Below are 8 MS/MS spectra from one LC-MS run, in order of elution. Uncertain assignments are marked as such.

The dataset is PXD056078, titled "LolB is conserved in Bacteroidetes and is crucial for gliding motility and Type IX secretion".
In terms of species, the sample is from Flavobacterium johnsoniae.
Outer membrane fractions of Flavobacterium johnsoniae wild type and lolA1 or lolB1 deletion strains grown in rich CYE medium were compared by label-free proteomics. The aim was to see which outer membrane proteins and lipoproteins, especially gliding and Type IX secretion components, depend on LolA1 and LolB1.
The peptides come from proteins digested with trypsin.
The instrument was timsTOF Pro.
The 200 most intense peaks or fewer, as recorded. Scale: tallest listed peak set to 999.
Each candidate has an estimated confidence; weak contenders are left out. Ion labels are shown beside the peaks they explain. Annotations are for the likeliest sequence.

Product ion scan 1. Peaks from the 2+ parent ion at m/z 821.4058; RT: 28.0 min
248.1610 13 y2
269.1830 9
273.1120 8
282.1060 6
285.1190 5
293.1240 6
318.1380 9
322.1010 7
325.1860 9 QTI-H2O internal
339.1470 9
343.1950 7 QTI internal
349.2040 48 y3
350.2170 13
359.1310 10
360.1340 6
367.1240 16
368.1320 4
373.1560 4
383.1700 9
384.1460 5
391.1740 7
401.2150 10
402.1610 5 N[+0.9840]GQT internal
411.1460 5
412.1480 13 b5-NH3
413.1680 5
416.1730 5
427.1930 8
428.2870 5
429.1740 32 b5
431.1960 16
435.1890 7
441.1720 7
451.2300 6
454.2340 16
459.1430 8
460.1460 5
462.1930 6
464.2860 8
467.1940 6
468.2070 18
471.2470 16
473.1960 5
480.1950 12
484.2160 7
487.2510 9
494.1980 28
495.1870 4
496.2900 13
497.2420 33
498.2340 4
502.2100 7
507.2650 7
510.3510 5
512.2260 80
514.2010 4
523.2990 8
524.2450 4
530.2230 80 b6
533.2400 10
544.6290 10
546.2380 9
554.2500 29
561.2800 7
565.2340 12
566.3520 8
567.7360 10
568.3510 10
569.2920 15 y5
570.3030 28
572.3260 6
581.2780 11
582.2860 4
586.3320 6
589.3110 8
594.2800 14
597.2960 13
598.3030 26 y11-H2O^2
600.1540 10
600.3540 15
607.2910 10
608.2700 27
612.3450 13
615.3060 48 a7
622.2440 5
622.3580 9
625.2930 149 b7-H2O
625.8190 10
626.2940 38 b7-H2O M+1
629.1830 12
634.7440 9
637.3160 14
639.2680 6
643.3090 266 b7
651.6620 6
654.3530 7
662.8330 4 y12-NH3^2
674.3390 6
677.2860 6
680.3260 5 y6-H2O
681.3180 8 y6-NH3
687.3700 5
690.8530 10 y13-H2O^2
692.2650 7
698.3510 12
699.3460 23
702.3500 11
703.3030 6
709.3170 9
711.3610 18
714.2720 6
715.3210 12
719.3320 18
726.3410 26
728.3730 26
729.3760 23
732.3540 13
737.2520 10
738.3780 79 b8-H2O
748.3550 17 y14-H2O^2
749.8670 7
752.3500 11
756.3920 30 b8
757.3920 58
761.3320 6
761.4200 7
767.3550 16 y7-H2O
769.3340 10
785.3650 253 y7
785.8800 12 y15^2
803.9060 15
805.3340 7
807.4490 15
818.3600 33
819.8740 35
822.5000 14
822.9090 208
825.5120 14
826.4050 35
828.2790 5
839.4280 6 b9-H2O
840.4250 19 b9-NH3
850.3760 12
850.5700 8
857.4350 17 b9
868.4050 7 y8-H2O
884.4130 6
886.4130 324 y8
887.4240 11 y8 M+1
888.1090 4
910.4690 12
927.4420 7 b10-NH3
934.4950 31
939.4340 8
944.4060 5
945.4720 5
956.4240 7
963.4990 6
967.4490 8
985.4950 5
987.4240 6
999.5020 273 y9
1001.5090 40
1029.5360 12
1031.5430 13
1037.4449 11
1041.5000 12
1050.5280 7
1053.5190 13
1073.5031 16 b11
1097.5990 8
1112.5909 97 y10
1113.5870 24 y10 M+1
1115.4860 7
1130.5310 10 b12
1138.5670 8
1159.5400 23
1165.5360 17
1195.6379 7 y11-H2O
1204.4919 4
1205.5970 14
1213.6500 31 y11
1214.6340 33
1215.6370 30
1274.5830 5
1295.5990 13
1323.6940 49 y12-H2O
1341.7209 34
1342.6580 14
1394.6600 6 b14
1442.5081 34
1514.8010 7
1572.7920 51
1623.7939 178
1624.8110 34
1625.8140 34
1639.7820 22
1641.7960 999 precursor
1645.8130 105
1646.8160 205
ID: AGN[+0.9840]GQTILTSEGYTTK (prob. 0.85); AGNGQ[+0.9840]TILTSEGYTTK (prob. 0.10)
Elemental formula: C69H112N18O28
Error: +4.7 ppm
Matched intensity: 53%
Order not fixed by the main ion series: G2-Q5, S10-E11, T15-K16

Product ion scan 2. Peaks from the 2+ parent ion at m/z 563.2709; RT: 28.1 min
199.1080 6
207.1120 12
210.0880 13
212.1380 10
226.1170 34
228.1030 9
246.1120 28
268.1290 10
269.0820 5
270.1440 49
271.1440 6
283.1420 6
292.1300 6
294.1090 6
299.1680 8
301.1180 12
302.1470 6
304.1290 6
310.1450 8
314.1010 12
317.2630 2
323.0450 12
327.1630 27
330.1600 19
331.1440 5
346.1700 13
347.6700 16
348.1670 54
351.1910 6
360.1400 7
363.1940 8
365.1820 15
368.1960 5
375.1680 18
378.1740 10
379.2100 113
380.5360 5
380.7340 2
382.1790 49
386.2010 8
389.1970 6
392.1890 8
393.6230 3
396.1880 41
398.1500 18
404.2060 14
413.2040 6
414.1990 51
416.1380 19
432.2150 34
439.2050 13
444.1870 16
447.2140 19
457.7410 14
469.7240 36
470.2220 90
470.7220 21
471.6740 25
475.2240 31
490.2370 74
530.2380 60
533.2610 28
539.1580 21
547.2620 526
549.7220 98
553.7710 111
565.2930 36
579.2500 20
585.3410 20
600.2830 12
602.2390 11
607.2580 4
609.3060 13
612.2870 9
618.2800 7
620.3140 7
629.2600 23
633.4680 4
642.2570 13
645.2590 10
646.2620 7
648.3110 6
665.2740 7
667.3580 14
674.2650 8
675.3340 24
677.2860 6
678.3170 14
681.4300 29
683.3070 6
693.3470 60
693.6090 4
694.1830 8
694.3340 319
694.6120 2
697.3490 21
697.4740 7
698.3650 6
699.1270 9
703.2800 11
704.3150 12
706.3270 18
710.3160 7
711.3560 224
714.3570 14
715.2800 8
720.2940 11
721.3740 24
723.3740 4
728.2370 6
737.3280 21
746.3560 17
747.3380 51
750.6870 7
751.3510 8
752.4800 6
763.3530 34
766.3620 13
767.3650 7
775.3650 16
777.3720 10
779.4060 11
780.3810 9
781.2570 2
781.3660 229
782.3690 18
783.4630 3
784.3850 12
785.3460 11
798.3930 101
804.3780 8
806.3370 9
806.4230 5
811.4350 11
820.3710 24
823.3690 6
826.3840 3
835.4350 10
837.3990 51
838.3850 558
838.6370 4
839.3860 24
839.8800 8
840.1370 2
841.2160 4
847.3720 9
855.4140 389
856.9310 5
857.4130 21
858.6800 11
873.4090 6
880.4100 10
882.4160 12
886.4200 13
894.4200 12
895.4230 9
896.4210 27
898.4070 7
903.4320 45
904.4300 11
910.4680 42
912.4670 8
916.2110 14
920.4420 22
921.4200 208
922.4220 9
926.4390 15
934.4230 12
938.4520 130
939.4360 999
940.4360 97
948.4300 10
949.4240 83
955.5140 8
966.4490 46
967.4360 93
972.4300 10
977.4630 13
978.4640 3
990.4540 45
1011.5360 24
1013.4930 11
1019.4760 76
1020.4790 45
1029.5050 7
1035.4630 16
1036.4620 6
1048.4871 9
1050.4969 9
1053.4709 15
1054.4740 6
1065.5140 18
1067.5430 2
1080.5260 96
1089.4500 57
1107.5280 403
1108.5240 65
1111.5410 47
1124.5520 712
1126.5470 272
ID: no reliable match

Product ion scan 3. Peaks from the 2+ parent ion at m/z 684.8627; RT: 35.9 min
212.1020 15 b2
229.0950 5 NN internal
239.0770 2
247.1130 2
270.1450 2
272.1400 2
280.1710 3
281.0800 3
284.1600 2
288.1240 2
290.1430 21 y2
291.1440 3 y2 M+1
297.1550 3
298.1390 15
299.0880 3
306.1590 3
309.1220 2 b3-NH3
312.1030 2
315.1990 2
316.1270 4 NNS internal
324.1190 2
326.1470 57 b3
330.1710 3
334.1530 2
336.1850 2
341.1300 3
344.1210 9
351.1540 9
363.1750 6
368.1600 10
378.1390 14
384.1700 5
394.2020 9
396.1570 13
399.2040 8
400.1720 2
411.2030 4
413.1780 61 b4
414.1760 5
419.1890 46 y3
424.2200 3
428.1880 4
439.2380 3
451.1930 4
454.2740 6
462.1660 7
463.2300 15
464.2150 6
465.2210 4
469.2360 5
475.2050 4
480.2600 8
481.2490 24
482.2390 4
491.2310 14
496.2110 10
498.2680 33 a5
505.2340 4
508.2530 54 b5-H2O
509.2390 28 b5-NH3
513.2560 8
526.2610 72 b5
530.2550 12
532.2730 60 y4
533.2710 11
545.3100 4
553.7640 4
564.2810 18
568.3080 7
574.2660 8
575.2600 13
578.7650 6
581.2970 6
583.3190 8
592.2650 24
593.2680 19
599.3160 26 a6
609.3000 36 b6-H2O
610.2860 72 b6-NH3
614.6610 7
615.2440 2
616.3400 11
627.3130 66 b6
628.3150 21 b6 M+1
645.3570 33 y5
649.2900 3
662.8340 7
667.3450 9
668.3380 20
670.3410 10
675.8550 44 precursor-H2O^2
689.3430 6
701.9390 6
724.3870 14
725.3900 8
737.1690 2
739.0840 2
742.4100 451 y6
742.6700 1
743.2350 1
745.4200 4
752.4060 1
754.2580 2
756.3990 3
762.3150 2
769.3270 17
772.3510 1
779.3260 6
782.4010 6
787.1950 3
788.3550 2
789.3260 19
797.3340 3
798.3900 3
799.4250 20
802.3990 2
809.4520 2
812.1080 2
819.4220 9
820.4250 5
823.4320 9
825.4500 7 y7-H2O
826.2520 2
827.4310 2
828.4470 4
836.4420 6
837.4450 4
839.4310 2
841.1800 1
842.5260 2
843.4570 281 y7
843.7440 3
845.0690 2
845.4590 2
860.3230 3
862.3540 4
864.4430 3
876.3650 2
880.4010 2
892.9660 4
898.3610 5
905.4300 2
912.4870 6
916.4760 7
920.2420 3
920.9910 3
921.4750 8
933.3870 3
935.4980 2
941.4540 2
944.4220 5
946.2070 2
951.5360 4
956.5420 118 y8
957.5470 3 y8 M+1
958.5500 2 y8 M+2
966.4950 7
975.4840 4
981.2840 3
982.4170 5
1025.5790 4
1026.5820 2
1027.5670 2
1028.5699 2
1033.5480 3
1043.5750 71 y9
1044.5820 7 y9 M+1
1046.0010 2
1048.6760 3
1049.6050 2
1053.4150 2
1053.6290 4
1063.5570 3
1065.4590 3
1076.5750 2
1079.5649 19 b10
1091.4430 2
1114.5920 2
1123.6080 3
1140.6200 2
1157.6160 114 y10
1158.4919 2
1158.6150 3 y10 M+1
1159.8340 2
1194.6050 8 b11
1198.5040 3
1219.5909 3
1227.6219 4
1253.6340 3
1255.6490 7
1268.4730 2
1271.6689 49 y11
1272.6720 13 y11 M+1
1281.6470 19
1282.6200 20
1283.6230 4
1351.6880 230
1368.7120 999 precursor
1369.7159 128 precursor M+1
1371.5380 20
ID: PNNSLTPIIEDR (prob. 0.99)
Elemental formula: C58H97N17O21
Error: +4.6 ppm
Matched intensity: 73%
Order not fixed by the main ion series: none

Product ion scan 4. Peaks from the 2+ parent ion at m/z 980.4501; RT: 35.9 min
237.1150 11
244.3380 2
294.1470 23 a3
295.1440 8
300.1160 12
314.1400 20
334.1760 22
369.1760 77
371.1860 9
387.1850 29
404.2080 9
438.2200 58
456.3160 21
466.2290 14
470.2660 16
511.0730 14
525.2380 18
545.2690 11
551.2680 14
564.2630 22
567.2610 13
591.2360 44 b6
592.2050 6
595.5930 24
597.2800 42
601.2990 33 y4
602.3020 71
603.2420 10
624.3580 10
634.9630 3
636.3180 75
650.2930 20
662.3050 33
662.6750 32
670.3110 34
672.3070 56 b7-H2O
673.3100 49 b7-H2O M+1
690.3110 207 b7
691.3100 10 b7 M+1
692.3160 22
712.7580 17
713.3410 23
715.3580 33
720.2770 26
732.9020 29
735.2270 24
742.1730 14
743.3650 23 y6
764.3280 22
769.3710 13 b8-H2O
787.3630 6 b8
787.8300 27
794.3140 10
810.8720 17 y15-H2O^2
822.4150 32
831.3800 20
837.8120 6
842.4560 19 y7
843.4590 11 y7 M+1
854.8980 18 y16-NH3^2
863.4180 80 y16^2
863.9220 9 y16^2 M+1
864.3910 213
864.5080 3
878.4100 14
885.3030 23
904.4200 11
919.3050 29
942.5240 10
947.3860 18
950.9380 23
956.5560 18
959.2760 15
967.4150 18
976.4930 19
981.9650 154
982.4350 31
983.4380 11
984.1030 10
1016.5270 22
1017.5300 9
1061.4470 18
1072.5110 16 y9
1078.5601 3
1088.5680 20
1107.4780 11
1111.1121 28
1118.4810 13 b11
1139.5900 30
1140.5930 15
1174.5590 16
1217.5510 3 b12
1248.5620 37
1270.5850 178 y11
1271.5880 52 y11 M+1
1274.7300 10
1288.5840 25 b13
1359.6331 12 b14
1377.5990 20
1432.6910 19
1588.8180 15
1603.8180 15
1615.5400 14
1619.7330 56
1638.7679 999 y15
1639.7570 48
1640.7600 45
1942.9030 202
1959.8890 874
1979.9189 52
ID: SFSPN[+0.9840]GVPTDDVAAYYQK (prob. 0.95)
Elemental formula: C88H126N20O31
Error: -2.1 ppm
Matched intensity: 37%
Order not fixed by the main ion series: S1-F2, P4-G6, Y15-K18

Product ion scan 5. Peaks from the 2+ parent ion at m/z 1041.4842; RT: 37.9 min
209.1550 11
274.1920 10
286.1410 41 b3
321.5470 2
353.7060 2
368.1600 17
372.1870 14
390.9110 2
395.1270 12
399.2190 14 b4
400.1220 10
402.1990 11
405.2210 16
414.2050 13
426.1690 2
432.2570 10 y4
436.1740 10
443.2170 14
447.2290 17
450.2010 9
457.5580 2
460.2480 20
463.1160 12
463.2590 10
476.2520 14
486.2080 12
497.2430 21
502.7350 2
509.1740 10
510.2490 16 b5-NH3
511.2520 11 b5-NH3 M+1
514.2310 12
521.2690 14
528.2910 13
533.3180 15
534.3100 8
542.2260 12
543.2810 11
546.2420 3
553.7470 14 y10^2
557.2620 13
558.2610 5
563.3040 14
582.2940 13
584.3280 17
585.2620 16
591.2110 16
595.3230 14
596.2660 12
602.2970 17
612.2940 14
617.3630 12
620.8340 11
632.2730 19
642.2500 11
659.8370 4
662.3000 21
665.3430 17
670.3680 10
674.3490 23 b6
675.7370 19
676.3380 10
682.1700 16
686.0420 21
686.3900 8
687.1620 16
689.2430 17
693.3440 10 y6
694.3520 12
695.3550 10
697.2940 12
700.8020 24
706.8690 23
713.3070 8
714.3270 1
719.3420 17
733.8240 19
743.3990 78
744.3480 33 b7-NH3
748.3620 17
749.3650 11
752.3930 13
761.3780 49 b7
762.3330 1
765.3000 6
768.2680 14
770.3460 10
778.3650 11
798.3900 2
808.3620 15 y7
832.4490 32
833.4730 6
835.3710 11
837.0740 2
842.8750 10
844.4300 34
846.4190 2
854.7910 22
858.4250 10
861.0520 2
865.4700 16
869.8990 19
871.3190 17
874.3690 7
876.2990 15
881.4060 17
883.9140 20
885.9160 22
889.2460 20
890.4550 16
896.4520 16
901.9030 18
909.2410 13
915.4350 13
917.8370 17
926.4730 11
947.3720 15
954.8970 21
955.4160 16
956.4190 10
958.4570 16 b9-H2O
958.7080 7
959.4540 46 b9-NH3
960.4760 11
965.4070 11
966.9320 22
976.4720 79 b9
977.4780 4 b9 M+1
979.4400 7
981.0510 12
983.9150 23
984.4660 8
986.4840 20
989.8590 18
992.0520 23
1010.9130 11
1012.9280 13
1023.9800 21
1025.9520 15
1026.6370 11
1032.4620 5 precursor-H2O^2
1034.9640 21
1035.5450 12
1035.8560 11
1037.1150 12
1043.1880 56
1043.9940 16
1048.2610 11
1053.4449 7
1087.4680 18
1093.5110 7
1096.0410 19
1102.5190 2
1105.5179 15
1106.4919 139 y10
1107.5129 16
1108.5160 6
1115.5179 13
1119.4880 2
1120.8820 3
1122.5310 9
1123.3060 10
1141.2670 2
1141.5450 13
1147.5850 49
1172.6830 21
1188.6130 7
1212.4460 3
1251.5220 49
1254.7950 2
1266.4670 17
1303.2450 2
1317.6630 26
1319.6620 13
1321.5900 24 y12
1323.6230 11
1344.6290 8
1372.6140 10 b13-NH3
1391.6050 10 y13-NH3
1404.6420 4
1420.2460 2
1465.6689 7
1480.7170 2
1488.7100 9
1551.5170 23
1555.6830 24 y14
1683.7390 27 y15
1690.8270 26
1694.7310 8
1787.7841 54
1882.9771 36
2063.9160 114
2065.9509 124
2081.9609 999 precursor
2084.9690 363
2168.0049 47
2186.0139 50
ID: GDILQFSNTPNSN[+0.9840]C[+57.0215]TSLGR (prob. 0.70)

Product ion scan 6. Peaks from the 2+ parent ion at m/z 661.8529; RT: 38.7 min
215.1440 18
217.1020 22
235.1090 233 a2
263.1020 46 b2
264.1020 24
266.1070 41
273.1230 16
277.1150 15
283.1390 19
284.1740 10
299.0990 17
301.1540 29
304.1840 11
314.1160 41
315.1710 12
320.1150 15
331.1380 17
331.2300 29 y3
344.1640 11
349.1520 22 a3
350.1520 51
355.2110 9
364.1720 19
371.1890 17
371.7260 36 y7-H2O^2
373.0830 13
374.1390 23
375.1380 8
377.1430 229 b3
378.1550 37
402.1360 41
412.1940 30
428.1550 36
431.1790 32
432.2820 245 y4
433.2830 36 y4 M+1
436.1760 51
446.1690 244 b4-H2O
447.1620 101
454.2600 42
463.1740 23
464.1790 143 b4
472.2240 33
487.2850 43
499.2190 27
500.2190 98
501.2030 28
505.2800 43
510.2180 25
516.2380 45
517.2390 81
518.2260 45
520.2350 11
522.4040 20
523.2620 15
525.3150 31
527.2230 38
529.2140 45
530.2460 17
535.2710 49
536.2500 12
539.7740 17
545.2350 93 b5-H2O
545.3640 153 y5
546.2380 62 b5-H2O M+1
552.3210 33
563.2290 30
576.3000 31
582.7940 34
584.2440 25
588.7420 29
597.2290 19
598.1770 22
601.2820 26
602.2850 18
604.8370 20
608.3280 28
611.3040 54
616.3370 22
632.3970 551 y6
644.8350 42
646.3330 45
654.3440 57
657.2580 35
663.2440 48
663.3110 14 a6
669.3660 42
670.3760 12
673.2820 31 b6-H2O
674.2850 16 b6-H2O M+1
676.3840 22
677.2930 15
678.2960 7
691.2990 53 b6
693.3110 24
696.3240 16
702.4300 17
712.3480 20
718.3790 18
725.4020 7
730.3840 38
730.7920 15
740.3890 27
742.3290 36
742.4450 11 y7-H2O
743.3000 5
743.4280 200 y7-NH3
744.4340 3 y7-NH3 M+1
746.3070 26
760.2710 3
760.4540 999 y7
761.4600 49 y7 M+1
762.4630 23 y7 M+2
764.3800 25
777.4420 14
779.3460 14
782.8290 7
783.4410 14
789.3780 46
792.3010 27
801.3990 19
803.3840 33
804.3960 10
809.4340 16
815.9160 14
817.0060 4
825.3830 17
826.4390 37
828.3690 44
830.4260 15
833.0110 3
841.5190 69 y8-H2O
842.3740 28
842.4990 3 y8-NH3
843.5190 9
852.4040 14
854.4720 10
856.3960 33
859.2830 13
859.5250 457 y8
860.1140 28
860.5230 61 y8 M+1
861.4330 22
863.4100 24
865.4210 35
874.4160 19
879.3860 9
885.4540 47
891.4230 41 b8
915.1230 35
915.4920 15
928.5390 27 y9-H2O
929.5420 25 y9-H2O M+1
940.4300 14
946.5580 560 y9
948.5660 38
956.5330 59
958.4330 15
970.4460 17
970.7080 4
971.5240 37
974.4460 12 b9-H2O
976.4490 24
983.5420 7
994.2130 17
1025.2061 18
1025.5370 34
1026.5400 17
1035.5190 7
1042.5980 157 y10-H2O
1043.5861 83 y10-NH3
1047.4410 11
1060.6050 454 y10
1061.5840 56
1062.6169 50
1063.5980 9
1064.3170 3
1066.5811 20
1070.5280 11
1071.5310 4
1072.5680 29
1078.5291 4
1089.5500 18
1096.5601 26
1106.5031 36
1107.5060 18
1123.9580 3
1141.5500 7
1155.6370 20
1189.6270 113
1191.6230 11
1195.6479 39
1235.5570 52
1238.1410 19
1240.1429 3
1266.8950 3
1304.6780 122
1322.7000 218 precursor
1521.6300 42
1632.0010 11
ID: N[+0.9840]FNSVQSITLAK (prob. 0.98)
Elemental formula: C58H95N15O20
Error: +2.6 ppm
Matched intensity: 57%
Order not fixed by the main ion series: N1-F2, L10-K12

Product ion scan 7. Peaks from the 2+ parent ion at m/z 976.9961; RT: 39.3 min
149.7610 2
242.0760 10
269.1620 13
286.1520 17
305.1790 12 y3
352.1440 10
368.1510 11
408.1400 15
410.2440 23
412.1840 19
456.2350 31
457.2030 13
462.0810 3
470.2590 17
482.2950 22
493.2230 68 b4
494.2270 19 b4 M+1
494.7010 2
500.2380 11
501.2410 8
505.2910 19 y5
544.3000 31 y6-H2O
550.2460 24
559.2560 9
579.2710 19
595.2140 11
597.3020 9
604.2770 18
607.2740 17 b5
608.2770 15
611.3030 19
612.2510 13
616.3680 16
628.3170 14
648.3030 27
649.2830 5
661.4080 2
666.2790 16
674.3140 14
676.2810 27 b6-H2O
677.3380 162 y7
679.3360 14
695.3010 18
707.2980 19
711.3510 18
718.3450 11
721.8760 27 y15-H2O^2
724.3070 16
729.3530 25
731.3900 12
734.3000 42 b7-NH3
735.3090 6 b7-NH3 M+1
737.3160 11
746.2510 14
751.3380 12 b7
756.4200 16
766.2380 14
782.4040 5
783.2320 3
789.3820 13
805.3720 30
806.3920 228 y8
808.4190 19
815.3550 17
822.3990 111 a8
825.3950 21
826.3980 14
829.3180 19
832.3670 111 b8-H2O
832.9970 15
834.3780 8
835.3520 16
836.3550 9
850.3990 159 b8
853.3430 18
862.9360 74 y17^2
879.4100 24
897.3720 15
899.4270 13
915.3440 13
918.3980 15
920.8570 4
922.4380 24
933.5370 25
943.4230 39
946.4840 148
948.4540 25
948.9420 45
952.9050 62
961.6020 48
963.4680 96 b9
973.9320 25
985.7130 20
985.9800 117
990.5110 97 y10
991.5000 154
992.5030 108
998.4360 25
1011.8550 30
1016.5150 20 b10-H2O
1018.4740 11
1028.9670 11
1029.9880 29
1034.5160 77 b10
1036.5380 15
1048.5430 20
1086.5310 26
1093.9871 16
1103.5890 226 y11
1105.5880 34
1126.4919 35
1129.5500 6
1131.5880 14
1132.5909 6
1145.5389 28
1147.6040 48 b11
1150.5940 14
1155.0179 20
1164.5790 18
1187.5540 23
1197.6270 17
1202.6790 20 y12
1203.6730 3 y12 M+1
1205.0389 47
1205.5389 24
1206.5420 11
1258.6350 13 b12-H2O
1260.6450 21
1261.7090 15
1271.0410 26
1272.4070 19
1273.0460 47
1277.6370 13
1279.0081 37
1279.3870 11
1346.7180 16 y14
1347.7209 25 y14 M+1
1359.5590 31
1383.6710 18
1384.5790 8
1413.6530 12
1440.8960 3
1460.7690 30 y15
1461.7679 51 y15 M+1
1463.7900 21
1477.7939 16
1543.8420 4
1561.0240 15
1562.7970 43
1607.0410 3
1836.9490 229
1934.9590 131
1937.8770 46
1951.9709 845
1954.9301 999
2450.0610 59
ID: LDYTNSGVIAIEN[+0.9840]GSLTGK (prob. 0.90)
Elemental formula: C84H137N21O32
Error: +1.9 ppm
Matched intensity: 27%
Order not fixed by the main ion series: L1-D2, Y3-T4, S6-G7, N13-G14, S15-L16, T17-K19

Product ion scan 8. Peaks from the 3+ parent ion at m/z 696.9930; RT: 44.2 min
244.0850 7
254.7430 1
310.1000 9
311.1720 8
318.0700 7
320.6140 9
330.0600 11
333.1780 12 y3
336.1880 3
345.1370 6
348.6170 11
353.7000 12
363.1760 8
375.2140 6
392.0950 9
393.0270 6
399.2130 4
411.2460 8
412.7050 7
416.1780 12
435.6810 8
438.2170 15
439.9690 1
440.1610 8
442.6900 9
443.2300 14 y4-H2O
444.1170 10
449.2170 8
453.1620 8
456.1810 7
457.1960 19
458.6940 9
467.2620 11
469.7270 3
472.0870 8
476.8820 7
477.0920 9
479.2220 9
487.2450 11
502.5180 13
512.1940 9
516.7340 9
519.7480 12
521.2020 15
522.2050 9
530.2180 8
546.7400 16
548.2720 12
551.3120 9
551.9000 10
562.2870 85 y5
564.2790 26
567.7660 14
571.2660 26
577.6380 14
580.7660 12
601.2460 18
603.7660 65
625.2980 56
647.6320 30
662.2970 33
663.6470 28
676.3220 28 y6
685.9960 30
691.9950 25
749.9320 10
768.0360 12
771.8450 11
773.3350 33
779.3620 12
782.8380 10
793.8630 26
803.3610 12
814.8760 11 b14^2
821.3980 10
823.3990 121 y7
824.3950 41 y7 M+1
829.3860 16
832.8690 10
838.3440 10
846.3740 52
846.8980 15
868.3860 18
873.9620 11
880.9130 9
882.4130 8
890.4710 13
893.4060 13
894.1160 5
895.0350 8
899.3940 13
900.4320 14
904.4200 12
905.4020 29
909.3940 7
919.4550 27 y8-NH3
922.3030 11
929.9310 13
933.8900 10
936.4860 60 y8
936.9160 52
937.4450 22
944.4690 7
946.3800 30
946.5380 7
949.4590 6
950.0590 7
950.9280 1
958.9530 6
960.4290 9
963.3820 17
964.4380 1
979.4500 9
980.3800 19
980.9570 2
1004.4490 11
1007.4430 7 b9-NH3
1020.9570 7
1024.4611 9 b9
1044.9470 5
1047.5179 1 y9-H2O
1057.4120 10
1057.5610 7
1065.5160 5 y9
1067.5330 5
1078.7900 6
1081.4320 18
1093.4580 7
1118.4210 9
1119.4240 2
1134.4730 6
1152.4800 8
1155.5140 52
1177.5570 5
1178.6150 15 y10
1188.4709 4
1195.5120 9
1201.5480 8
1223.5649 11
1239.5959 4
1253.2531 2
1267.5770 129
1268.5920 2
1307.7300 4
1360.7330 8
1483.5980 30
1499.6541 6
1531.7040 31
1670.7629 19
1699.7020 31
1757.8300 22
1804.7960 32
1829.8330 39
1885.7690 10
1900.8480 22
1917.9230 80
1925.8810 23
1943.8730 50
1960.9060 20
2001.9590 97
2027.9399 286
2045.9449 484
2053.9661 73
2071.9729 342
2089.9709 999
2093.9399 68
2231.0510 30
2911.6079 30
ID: GDIIKETTLEIFNTQDAK with an iron(III) ion in place of three protons (+52.911 Da); the site is not settled (prob. 0.40)